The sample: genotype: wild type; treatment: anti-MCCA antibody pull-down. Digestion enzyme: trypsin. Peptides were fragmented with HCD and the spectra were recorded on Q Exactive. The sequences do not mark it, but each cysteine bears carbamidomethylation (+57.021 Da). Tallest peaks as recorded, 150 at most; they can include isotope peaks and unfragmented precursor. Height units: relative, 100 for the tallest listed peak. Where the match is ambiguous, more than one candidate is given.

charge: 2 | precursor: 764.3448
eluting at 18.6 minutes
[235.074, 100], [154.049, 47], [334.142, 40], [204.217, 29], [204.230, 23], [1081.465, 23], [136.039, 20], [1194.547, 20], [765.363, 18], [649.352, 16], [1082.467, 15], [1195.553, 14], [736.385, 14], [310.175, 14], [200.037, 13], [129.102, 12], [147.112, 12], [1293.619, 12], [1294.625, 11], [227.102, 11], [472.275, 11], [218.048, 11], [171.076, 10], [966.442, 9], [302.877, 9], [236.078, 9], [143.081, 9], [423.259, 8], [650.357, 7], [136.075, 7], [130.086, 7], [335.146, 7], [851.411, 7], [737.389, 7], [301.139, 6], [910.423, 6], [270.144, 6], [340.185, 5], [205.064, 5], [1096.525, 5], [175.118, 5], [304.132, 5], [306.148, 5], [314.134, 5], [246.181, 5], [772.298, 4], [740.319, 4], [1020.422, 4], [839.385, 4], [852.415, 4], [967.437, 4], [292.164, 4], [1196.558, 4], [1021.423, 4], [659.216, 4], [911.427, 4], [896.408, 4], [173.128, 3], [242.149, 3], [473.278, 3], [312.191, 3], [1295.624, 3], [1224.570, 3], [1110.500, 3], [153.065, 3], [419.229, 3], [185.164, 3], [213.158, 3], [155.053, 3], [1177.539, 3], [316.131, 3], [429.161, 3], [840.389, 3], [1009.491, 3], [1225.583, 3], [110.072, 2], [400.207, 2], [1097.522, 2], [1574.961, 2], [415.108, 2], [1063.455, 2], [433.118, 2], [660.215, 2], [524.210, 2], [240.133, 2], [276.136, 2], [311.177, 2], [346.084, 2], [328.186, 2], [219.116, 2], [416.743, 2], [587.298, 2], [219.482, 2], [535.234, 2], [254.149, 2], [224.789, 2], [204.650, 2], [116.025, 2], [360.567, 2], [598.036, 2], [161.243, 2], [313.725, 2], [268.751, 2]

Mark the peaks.
* 147.11 = y1
* 310.18 = y2
* 423.26 = y3
* 649.35 = y5
* 736.39 = y6
* 851.41 = y7
* 966.44 = y8
* 1081.47 = y9
* 1194.55 = y10
* 1293.62 = y11
* 235.07 = b2
* 334.14 = b3
* 129.10 = y1-H2O
* 130.09 = y1-NH3
* 292.16 = y2-H2O
* 1063.46 = y9-H2O
* 171.08 = b2-CH4SO
* 270.14 = b3-CH4SO
* 316.13 = b3-H2O
* 306.15 = a3
* 185.16 = int(VL-CO)
* 213.16 = int(VL)
* 227.10 = int(PE)
* 314.13 = int(SPE)
* 328.19 = int(VLD)
* 340.19 = int(PEI)
* 346.08 = int(DDD)
* 429.16 = int(DSPE)
* 433.12 = int(DDDS)
* 136.08 = imm(Y)
* 236.08 = b2 isotope
* 311.18 = y2 isotope
* 335.15 = b3 isotope
* 650.36 = y5 isotope
* 737.39 = y6 isotope
* 852.42 = y7 isotope
* 967.44 = y8 isotope
* 1082.47 = y9 isotope
* 1195.55 = y10 isotope
* 1196.56 = y10 2nd isotope
* 1294.63 = y11 isotope
* 1295.62 = y11 2nd isotope

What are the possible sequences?
SM(ox)VLDDDSPEIYK
ID confidence: very strong

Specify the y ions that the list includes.
y1, y2, y3, y5, y6, y7, y8, y9, y10 and y11.

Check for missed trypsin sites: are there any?
It has none.